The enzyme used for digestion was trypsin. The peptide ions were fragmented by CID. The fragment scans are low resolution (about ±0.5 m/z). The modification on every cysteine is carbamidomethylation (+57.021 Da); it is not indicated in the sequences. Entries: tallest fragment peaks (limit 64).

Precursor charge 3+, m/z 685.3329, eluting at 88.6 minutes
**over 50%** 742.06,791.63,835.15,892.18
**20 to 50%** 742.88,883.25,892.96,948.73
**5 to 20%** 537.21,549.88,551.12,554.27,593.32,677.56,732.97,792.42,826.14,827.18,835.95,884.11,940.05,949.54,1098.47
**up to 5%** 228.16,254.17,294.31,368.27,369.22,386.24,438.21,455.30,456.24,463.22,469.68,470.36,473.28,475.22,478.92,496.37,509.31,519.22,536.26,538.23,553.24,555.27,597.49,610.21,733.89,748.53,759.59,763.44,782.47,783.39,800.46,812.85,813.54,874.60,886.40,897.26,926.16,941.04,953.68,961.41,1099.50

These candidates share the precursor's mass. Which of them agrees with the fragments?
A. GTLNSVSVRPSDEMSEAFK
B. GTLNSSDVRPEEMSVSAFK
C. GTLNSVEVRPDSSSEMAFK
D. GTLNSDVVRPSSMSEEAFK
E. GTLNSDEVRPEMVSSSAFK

Selected: C, GTLNSVEVRPDSSSEMAFK.

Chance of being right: 99%
Peak labels: 742.06: y13^2, 892.18: y16^2, 835.15: y15^2, 791.63: y14^2, 948.73: y17^2, 826.14: y15-H2O^2, 551.12: y15-H2O^3, 1098.47: y10, 554.27: b6-H2O, 549.88: y10^2, 677.56: y12^2, 254.17: b3-H2O, 1099.50: y10 isotope, 886.40: y8, 800.46: b8, 456.24: b5-NH3, 496.37: y4, 478.92: b9^2, 386.24: b4, 455.30: b5-H2O, 369.22: b4-NH3, 473.28: b5